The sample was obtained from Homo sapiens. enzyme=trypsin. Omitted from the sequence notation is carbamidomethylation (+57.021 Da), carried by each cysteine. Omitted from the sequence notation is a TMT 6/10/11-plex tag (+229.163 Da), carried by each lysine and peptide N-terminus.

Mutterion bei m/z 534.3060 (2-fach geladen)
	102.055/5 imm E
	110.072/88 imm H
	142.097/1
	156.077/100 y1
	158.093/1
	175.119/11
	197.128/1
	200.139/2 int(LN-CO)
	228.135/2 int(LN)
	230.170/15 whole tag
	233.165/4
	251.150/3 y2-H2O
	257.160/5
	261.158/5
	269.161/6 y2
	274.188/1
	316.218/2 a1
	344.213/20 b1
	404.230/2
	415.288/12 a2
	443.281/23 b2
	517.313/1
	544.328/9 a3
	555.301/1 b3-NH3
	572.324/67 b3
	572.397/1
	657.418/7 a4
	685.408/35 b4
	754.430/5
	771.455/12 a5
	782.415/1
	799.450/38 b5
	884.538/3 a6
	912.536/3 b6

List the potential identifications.
NVELNIH - 0.99

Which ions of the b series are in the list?
b1, b2, b3, b4, b5 and b6.

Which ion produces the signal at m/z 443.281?
At m/z 443.281: b2, corresponding to the first 2 residues (NV), charge 1+.

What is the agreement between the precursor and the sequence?
The error is 0.0 ppm, given a calculated m/z of 534.3060.